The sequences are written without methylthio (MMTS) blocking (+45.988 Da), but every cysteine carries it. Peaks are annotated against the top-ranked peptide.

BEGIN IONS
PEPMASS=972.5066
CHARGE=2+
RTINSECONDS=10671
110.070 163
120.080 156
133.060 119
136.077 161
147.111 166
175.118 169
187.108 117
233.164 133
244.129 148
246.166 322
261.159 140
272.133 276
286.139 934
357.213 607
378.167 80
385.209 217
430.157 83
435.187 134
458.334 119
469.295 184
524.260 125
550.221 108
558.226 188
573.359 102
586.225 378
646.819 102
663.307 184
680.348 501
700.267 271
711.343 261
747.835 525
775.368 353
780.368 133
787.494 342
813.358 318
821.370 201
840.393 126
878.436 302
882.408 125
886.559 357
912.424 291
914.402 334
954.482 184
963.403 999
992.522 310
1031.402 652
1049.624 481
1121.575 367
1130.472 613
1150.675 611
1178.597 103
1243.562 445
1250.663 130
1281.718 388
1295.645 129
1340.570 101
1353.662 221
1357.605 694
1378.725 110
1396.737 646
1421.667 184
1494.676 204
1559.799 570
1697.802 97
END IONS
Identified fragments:
147.111	y1+ +K
458.334	y4+ +IVV
573.359	y5+ +D
787.494	y7+ +TL
886.559	y8+ +V
1049.624	y9+ +Y
1150.675	y10+ +T
1281.718	y11+ +M
1396.737	y12+ +D
1559.799	y13+ +Y
286.139	b3+ +IGD
385.209	b4+ +V
663.307	b6+ +YD
1378.725	y12-H2O+
878.436	y15-H2O++
357.213	a4+
378.167	DVY internal
435.187	GDVY internal
136.077	immonium Y
Possible identities:
- IGDVYDMTYVTLDIVVK: 0.99
Mods: none | Formula: C89H142N18O28S | Theoretical neutral mass: 1942.9962 Da | Error: +1.3 ppm | Bond coverage: 11 of 16 | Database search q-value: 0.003 | Organism: Heligmosomoides polygyrus | Observed mass: 1942.999 Da | Order taken from the database: I1-D3, T11-L12, I14-V16

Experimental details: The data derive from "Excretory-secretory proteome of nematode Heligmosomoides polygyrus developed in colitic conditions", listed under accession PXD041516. The sample was prepared from Heligmosomoides polygyrus bakeri. Conditions of this sample: material: excretory-secretory products; time: L4 stage (6 days post infection). The protease here was trypsin. The instrument in this experiment was LTQ Orbitrap Elite.